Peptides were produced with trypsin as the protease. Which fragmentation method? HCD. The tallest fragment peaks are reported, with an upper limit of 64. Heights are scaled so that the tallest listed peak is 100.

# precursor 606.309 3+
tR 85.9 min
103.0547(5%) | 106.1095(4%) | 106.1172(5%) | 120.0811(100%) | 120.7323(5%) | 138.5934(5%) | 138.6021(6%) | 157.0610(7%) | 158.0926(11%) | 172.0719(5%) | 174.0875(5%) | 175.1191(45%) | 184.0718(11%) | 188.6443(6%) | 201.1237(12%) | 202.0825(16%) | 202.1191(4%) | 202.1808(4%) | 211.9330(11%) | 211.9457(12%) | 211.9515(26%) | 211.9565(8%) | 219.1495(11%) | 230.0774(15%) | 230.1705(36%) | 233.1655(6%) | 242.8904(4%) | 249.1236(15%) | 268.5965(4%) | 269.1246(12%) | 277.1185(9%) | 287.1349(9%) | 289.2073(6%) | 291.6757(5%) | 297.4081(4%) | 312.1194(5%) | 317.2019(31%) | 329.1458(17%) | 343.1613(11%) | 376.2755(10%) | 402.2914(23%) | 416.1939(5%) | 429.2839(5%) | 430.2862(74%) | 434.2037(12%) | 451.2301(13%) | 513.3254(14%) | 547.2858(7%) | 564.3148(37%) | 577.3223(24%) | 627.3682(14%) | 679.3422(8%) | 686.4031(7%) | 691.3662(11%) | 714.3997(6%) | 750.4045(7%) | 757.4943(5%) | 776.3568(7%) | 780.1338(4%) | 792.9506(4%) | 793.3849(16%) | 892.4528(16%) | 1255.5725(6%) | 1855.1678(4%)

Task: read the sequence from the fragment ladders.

Taking the precursor at m/z 606.309 with its charge of 3+, we get a neutral mass of 1815.905 Da.

Here is the y series, read from the C-terminus and starting from water plus a proton (19.018):
y1 175.1191: +156.1013 = R
y3 451.2301: +276.1110 = possibly E + F
y4 564.3148: +113.0847 = L/I
y5 679.3422: +115.0274 = D
y6 793.3849: +114.0427 = N
y7 892.4528: +99.0679 = V
Going from the last y ion to the whole peptide (MH+): 924.46 = an unresolved gap

b series, read from the N-terminus, beginning at a proton (1.007):
b1 317.2019: +316.1946 = S with the terminal +229.16
b2 430.2862: +113.0843 = L/I
b3 577.3223: +147.0361 = M(+15.99)
b4 691.3662: +114.0439 = N

The complement of y 892.4528 lies 234.10 from b 691.3662: possibly A + Y, or F + S, or H + P

Sequence with mass gaps: (tmt)-SLM(ox)N<gap 234.10>VNDL<gap 276.1110>R. L stands for leucine or isoleucine, which have the same mass.

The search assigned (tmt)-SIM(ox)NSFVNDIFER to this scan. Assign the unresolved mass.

The gap of 234.10 is SF, calculated 234.100.
The gap of 276.1110 is FE, calculated 276.111.
Whole peptide: calculated 1815.903 Da, measured 1815.905.

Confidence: firm
Fragment annotation: y1 175.1191, y3 451.2301, y4 564.3148, y5 679.3422, y6 793.3849, y7 892.4528, b1 317.2019, b2 430.2862, b3 577.3223, b4 691.3662, y1-NH3 158.0926, y2-NH3 287.1349, y3-NH3 434.2037, y4-NH3 547.2858, y6-NH3 776.3568, b3-CH4SO 513.3254, b4-CH4SO 627.3682, b5-CH4SO 714.3997, a1 289.2073, a2 402.2914, internal NS-CO 174.0875, internal NS-H2O 184.0718, internal NS 202.0825, internal ND 230.0774, internal FE-CO 249.1236, internal FE 277.1185, internal VND 329.1458, internal NDI 343.1613, immonium F 120.0811, intact tag 230.1705